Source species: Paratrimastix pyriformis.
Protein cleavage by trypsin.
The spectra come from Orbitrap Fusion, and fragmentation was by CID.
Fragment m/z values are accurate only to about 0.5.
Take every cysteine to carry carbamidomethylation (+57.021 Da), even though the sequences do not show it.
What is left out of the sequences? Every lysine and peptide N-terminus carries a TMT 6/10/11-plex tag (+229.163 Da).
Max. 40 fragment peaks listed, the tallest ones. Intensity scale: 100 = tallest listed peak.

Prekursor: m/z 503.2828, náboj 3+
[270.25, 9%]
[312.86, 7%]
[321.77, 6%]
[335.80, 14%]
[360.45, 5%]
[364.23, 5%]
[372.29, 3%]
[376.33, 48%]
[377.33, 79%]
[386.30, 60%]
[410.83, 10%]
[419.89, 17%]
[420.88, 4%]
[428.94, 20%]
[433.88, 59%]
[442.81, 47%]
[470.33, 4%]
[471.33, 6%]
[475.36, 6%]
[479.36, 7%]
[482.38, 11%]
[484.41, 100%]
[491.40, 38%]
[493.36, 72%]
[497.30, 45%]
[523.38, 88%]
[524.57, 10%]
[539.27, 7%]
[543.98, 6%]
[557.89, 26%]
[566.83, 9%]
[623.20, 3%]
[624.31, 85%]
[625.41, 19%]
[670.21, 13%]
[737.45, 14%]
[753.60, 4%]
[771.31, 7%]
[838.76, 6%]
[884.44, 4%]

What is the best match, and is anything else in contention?
DHGMTLTFK, probability 99%

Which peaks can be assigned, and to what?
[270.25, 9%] [b3²⁺]
[312.86, 7%] [y3²⁺]
[321.77, 6%] [n/a]
[335.80, 14%] [b4²⁺]
[360.45, 5%] [n/a]
[364.23, 5%] [n/a]
[372.29, 3%] [n/a]
[376.33, 48%] [y1]
[377.33, 79%] [b5-H2O²⁺]
[386.30, 60%] [b5²⁺]
[410.83, 10%] [y5-H2O²⁺]
[419.89, 17%] [y5²⁺]
[420.88, 4%] [n/a]
[428.94, 20%] [n/a]
[433.88, 59%] [b6-H2O²⁺]
[442.81, 47%] [b6²⁺]
[470.33, 4%] [n/a]
[471.33, 6%] [n/a]
[475.36, 6%] [n/a]
[479.36, 7%] [n/a]
[482.38, 11%] [b2]
[484.41, 100%] [b7-H2O²⁺]
[491.40, 38%] [n/a]
[493.36, 72%] [b7²⁺]
[497.30, 45%] [precursor-H2O³⁺]
[523.38, 88%] [y2]
[524.57, 10%] [y2 iso1]
[539.27, 7%] [b3]
[543.98, 6%] [n/a]
[557.89, 26%] [b8-H2O²⁺]
[566.83, 9%] [b8²⁺]
[623.20, 3%] [n/a]
[624.31, 85%] [y3]
[625.41, 19%] [y3 iso1]
[670.21, 13%] [b4]
[737.45, 14%] [y4]
[753.60, 4%] [n/a]
[771.31, 7%] [b5]
[838.76, 6%] [n/a]
[884.44, 4%] [b6]